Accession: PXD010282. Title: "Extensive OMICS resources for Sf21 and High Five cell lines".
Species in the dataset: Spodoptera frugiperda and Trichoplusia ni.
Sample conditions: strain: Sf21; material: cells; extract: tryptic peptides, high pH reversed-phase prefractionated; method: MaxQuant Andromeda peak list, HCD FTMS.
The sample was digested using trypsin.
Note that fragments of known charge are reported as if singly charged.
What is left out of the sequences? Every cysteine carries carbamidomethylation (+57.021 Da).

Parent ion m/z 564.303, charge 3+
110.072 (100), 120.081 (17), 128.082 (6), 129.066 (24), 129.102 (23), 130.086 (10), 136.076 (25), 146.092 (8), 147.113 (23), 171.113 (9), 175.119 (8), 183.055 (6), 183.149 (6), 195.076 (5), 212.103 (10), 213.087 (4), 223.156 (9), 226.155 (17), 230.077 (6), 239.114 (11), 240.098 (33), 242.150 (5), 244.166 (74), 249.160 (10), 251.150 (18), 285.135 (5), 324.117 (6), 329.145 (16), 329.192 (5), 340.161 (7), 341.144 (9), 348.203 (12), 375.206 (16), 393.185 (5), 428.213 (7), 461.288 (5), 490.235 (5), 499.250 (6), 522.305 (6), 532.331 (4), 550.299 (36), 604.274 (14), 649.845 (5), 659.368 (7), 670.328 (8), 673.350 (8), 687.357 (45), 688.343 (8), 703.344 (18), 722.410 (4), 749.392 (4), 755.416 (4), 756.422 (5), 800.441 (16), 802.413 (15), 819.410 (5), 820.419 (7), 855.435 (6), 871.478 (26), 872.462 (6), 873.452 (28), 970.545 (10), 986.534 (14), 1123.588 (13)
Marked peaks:
imm. H: 110.07
y1-H2O: 129.10
y1-NH3: 130.09
y1: 147.11
int(AV): 171.11
int(LH-CO): 223.16
y2-H2O: 226.16
int(ND): 230.08
b2-H2O: 239.11
b2-NH3: 240.10
y2: 244.17
int(LH): 251.15
int(VND): 329.15
b3-H2O: 340.16
b3-NH3: 341.14
int(PLH): 348.20
y3: 375.21
int(VVND): 428.21
int(PLHL): 461.29
y4: 490.24
b5-H2O: 550.30
y5: 604.27
b12-H2O^2: 649.85
b6-H2O: 687.36
b6-NH3: 688.34
y6: 703.34
b7-H2O: 800.44
y7: 802.41
y8-H2O: 855.44
b8-H2O: 871.48
b8-NH3: 872.46
y8: 873.45
b9-H2O: 970.55
y9: 986.53
y10: 1123.59
Best match: QQTPLHLAVVNDMPK
Chance of being right: 0.99
Not ruled out: -
Mods: none; Formula: C74H123N21O22S; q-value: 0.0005; Precursor neutral mass: 1689.887 Da